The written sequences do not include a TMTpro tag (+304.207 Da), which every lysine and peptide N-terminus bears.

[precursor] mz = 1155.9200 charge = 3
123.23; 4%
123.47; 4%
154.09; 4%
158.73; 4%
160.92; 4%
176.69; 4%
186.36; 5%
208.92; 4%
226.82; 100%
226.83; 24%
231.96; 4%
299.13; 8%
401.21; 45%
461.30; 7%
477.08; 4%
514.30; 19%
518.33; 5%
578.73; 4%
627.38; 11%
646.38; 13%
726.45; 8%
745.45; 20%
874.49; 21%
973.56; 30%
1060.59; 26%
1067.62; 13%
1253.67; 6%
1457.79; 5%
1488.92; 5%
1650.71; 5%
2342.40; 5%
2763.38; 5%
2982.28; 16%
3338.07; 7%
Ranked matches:
1. GVGQVEVSPNSVQGYDYEADGNGIVLLPER, probability 0.90
Mods: only the fixed ones
Molecular formula: C145[13C]7H238N38[15N]2O52
Calculated mass: 3464.7384 Da
Precursor mass error: -0.1 ppm
Bond coverage: 13 of 29
Measured neutral mass: 3464.738 Da
Stretches of unproven order: G1-V2, P9-V12, Q13-D20, G21-I24, P28-R30
What each peak is:
299.13,int SPN
401.21,y3
461.30,b2
514.30,y4
518.33,b3
627.38,y5
646.38,b4
726.45,y6
745.45,b5
874.49,b6
973.56,b7
1060.59,b8
1067.62,y10
1457.79,b12

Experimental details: The protein sample was treated with trypsin for digestion. Spectra from Orbitrap Fusion Lumos.